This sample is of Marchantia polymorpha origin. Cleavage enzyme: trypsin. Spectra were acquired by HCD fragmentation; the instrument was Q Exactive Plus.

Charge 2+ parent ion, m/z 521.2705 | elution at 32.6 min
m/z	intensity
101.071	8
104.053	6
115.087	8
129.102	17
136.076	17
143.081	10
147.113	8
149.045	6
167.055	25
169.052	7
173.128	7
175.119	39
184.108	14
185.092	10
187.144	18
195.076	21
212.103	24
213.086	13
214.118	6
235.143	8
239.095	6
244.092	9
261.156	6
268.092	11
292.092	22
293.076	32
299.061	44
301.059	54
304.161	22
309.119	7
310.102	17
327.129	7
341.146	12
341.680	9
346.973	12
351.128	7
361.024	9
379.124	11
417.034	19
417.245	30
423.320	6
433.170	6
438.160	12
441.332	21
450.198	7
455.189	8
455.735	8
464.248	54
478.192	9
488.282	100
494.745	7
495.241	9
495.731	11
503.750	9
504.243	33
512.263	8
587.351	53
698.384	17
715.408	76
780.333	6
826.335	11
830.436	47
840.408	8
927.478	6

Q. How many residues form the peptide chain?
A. Length: 9 residues.

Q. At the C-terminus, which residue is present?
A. Arginine (R).

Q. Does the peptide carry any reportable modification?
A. No, none to report.

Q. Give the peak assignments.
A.
Q immonium	101.071
y1	175.119
a2	184.108
internal PD-CO	185.092
b2-NH3	195.076
b2	212.103
internal PD	213.086
internal DQ	244.092
y2	304.161
b3-H2O	309.119
b3-NH3	310.102
b3	327.129
internal PDQ	341.146
y3	417.245
b4-NH3	438.160
b4	455.189
y8-NH3++	455.735
y8++	464.248
y4	488.282
precursor-H2O++	512.263
y5	587.351
y6-NH3	698.384
y6	715.408
y7	830.436

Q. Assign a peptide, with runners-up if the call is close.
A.
* NPDQVALER (near certain)

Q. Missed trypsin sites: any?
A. No, none.